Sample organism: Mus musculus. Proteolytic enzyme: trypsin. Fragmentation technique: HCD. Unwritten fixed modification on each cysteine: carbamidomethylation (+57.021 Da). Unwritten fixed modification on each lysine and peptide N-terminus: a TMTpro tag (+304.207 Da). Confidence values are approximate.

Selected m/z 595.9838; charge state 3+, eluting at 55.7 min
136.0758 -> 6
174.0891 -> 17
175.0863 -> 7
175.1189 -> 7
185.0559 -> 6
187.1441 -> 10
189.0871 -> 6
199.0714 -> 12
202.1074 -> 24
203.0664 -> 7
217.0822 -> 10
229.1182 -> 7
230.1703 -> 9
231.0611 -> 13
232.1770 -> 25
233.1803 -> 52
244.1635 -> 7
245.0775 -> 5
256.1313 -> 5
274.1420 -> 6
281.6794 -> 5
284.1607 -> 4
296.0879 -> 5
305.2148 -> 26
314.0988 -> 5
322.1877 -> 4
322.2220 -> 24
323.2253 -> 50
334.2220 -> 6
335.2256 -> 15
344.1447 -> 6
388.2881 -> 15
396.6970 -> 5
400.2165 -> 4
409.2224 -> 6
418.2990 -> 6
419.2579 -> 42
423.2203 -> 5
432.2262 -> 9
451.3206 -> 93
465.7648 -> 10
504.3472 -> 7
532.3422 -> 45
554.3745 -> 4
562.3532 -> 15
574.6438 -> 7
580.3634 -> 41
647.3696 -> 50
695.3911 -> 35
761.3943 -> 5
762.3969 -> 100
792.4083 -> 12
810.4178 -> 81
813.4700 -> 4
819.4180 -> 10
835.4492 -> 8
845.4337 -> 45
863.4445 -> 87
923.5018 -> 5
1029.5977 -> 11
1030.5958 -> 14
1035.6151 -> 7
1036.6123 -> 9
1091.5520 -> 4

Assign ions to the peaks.
451.3206 is y1 +K, 580.3634 is y2 +E, 695.3911 is y3 +D, 810.4178 is y4 +D, 923.5018 is y5 +I, 419.2579 is b1 +N, 532.3422 is b2 +L, 647.3696 is b3 +D, 762.3969 is b4 +D, 863.4445 is b5 +T, 1091.5520 is b7 +ID, 562.3532 is y2-H2O, 281.6794 is y2-H2O++, 792.4083 is y4-H2O, 845.4337 is b5-H2O, 504.3472 is a2, 835.4492 is a5, 189.0871 is int(DT-CO), 199.0714 is int(DT-H2O), 203.0664 is int(DD-CO), 217.0822 is int(DT), 229.1182 is int(LD), 231.0611 is int(DD), 245.0775 is int(DE), 344.1447 is int(LDD), 305.2148 is intact tag

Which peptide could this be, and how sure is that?
NLDDTIDDEK (very strong)

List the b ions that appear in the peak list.
b1, b2, b3, b4, b5 and b7.

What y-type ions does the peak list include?
y1, y2, y3, y4 and y5.